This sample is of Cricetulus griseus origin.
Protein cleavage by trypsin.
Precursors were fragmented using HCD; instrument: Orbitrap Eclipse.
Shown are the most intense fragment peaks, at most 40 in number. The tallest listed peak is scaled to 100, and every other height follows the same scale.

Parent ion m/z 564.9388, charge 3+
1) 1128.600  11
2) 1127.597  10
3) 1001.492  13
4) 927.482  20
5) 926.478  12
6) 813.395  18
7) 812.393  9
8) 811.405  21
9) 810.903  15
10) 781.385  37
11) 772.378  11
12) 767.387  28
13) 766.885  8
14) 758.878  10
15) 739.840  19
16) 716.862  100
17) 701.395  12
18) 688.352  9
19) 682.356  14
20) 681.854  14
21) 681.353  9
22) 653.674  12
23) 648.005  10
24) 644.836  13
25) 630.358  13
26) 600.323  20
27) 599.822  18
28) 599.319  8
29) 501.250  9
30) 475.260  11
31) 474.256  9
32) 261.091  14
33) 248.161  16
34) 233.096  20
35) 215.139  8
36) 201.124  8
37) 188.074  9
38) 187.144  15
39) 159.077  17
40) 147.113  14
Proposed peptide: MEGSGSLGLEETGNRR
Chance of being right: 0.90
Modified residues: none | Share of listed intensity explained: 32% | Protein match: Nuclear inhibitor of protein phosphatase 1 (Ppp1r8, G3H203) | Location: 238-253 | Protein's organism: Cricetulus griseus | Observed mass: 1691.795 Da
Peak assignments: [(716.862, "y14++"), (781.385, "y15++"), (233.096, "a2"), (261.091, "b2"), (644.836, "y12++"), (772.378, "y15-H2O++"), (688.352, "y13++")]